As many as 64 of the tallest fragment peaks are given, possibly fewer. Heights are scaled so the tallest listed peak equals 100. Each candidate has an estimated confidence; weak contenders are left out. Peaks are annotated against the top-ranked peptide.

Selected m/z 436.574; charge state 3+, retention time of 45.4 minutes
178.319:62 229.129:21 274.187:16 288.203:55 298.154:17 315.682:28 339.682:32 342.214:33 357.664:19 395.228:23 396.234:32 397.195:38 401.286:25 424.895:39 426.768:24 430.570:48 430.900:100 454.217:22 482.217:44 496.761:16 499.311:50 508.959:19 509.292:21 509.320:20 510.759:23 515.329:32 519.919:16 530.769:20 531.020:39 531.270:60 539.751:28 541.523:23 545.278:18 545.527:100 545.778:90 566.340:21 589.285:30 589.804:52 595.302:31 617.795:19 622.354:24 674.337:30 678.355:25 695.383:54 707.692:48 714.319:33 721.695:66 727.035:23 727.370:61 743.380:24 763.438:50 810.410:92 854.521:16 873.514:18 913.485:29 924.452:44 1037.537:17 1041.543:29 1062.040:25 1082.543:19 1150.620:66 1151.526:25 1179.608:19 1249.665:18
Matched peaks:
288.203: y(2)
315.682: y(5)++
339.682: b(6)++
395.228: c(3)-H
396.234: c(3)
397.195: b(7)++
401.286: y(3)
430.570: prec-H2O+++
430.900: prec-NH3+++
454.217: b(8)++
499.311: z(4)
509.320: c(4)
510.759: b(9)++
515.329: y(4)
566.340: c(5)
589.804: z(10)++
678.355: b(6)
695.383: c(6)
743.380: z(6)
810.410: c(7)
913.485: z(8)
924.452: c(8)
1037.537: c(9)
1041.543: z(9)
1150.620: c(10)
1179.608: z(10)+H
Peptide call: IHQLGEDNLLR
Confidence: 0.99
Formula: C56H94N18O18 | Theoretical neutral mass: 1306.6993 Da | Share of listed intensity explained: 44% | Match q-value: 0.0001 | Observed mass: 1306.700 Da | Residues whose order the peaks leave open: none

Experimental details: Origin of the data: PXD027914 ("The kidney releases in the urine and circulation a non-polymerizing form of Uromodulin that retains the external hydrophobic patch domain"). Protein cleavage by trypsin. The technique used to fragment the peptides was EThcD.